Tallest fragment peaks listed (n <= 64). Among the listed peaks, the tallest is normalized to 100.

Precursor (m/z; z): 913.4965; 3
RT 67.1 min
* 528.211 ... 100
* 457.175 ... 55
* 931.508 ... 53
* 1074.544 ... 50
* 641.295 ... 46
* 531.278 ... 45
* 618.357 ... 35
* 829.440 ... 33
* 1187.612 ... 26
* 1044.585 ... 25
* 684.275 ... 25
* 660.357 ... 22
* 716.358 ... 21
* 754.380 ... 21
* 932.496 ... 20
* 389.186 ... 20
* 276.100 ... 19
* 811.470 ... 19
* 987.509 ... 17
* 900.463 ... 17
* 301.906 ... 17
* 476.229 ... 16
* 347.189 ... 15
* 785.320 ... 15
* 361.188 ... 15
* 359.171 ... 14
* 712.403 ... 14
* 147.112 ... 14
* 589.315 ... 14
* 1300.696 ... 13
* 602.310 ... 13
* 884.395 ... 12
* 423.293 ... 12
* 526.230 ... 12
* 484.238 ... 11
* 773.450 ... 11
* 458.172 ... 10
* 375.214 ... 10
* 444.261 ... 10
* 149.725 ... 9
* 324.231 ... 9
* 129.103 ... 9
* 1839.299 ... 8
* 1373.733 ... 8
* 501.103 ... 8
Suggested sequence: AM(+15.99)GLPLLVTPGVEADDVIGTLALEAEK
Chance of being right: 0.90
PTMs: oxidation on M2 | Theoretical neutral mass: 2737.4459 Da | Error: +7.9 ppm | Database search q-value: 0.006
Ion assignments: 147.112 y1 | 347.189 y3 | 476.229 y4 | 589.315 y5 | 660.357 y6 | 773.450 y7 | 931.508 y9 | 1044.585 y10 | 1373.733 y13 | 276.100 b3 | 389.186 b4 | 712.403 b7 | 811.470 b8 | 129.103 y1-18 | 361.188 a4 | 423.293 internal PLLV

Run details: Proteolysis: trypsin. Fragmentation by HCD; spectra measured on Q Exactive.